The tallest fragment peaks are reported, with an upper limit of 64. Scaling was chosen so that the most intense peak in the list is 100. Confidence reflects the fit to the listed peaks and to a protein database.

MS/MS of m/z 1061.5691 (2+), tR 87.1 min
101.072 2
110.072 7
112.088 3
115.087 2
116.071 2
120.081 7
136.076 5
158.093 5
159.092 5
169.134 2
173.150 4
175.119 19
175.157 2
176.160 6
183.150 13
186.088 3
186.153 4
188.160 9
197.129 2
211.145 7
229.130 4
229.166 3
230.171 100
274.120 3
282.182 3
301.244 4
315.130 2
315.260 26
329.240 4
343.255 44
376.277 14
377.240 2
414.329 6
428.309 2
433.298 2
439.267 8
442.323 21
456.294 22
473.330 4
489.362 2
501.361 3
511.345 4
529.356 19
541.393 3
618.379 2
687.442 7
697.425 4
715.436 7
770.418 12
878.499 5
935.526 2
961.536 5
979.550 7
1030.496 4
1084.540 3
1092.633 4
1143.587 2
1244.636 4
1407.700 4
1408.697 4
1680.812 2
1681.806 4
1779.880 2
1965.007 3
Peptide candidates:
#1 [TMT6plex]-LVSWYTLMEGQEPIAR [0.99]
Chemical formula: C94[13C]4H153N22[15N]O27S
Cleavages seen: 10 of 15
Neutral mass: 2121.124 Da
Residues whose order the peaks leave open: M8-E9, G10-E12, P13-A15
Assignments: 101.072 (immonium Q), 112.088 (immonium R-NH3), 136.076 (immonium Y), 158.093 (y1-NH3), 159.092 (immonium W), 175.119 (y1), 183.150 (int PI-CO), 186.088 (int GQ), 211.145 (int PI), 229.130 (y2-NH3), 230.171 (tag ion), 274.120 (int SW), 282.182 (int PIA), 315.130 (int EGQ), 315.260 (a1), 343.255 (b1), 414.329 (a2), 439.267 (y4-NH3), 442.323 (b2), 456.294 (y4), 501.361 (a3), 511.345 (b3-H2O), 529.356 (b3), 687.442 (a4), 697.425 (b4-H2O), 715.436 (b4), 770.418 (y7), 878.499 (b5), 961.536 (b6-H2O), 979.550 (b6), 1030.496 (y9), 1092.633 (b7), 1143.587 (y10), 1244.636 (y11), 1407.700 (y12), 1408.697 (y12+i), 1680.812 (y14), 1681.806 (y14+i), 1779.880 (y15)

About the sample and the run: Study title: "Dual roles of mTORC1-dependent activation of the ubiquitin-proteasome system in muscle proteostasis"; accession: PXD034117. Sampled organism(s): Mus musculus. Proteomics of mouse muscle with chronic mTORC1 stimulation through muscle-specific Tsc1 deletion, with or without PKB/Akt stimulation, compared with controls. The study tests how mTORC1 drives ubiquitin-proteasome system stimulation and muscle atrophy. Sample conditions: material: skeletal muscle. Proteins were cut into peptides with trypsin. Which instrument? Q Exactive HF.